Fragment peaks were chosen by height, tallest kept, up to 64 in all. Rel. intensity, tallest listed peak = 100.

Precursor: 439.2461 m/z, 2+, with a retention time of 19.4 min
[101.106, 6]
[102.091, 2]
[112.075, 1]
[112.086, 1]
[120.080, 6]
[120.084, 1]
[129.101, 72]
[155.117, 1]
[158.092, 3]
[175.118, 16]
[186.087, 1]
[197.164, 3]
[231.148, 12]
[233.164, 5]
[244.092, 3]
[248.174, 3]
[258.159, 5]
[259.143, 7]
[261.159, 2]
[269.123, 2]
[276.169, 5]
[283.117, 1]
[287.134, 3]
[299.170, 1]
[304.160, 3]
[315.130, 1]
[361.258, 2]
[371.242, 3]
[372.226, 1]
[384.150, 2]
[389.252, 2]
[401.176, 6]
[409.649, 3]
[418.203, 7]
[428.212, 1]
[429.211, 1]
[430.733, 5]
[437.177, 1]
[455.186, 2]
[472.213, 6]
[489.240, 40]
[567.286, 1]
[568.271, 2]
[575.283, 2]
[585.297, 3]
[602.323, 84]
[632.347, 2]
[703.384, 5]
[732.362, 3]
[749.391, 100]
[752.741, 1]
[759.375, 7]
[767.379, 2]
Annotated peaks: 175.118 y1, 304.160 y2, 418.203 y3, 489.240 y4, 602.323 y5, 749.391 y6, 276.169 b2, 389.252 b3, 158.092 y1-NH3, 287.134 y2-NH3, 401.176 y3-NH3, 472.213 y4-NH3, 585.297 y5-NH3, 732.362 y6-NH3, 258.159 b2-H2O, 259.143 b2-NH3, 371.242 b3-H2O, 372.226 b3-NH3, 101.106 a1, 248.174 a2, 361.258 a3, 430.733 p-NH3^2+, 186.087 int(AN), 233.164 int(FI-CO), 244.092 int(NE), 261.159 int(FI), 299.170 int(IAN), 315.130 int(ANE), 428.212 int(IANE), 112.086 R-NH3 immonium, 120.080 F immonium
Proposed peptide: KFIANER
Confidence: 0.99
Other candidates: none close
Elemental formula: C39H64N12O11; Precursor mass error: -4.7 ppm; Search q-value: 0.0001; Species: Flavobacterium johnsoniae; Neutral mass: 876.478 Da

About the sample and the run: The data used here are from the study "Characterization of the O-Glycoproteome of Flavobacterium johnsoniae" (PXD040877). Sample origin: Flavobacterium johnsoniae UW101. Proteolysis: trypsin. Spectra were acquired on Orbitrap Fusion Lumos.